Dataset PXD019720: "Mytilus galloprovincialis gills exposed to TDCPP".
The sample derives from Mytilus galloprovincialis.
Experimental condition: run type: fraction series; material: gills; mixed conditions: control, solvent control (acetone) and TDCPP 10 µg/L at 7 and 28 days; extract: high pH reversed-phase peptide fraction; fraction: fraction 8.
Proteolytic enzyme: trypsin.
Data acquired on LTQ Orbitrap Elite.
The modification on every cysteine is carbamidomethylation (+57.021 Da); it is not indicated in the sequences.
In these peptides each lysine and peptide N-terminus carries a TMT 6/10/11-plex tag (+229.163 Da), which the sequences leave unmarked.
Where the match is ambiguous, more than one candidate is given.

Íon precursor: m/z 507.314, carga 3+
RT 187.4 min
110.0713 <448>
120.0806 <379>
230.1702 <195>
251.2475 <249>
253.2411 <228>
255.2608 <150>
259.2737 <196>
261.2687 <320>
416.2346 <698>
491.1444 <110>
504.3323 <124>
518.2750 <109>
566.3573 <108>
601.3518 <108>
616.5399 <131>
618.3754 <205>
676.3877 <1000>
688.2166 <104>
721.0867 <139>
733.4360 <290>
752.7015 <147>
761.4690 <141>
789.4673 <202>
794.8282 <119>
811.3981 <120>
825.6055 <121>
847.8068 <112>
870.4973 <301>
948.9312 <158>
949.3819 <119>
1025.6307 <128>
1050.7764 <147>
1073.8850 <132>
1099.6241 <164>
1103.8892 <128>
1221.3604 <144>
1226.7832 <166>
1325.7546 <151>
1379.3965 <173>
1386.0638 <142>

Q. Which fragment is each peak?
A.
- 120.0806: imm(F)
- 230.1702: whole tag
- 504.3323: y2
- 601.3518: y3-17
- 618.3754: y3
- 676.3877: b4
- 789.4673: b5

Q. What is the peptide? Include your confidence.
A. FLADLLNQK [fairly high, 95%]

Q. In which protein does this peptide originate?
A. serine--tRNA ligase (MGAL_10B017460, A0A8B6DXE5), residues 48 to 56.

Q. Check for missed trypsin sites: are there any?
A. The peptide contains none.

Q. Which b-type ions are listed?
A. b4 and b5.